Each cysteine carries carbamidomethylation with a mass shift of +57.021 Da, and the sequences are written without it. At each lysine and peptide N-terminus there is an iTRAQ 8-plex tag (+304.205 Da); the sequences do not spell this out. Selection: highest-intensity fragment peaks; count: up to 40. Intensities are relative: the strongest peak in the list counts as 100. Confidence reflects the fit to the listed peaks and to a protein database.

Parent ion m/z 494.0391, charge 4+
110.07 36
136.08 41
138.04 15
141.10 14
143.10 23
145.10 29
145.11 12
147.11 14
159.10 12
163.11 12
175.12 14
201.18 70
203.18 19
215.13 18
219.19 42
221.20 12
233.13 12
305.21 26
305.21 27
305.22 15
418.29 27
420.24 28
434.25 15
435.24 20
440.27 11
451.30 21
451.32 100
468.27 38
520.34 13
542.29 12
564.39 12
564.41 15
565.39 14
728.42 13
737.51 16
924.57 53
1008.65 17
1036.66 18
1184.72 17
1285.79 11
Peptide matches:
1. LGHIDADGVVQLK: 90%
Elemental formula: C74[13C]14H149N23[15N]2O25
Cleavages seen: 4 of 12
Residues whose order the peaks leave open: G2-G8, V9-Q11
Marked peaks:
110.07 36 imm. H
136.08 41 n/a
138.04 15 n/a
141.10 14 n/a
143.10 23 n/a
145.10 29 n/a
145.11 12 n/a
147.11 14 n/a
159.10 12 n/a
163.11 12 n/a
175.12 14 n/a
201.18 70 n/a
203.18 19 n/a
215.13 18 n/a
219.19 42 n/a
221.20 12 n/a
233.13 12 n/a
305.21 26 n/a
305.21 27 n/a
305.22 15 n/a
418.29 27 b1
420.24 28 n/a
434.25 15 n/a
435.24 20 n/a
440.27 11 n/a
451.30 21 n/a
451.32 100 y1
468.27 38 n/a
520.34 13 n/a
542.29 12 b8++
564.39 12 n/a
564.41 15 y2
565.39 14 n/a
728.42 13 n/a
737.51 16 n/a
924.57 53 n/a
1008.65 17 n/a
1036.66 18 n/a
1184.72 17 n/a
1285.79 11 n/a

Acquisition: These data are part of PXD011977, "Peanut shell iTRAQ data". Sample organism: Arachis hypogaea. Conditions of this sample: run type: fraction series; material: shell; extract: high-pH reversed-phase peptide fraction; itraq channels: mixed treatment conditions. The peptides come from proteins digested with trypsin. The mass spectrometer was TripleTOF 5600.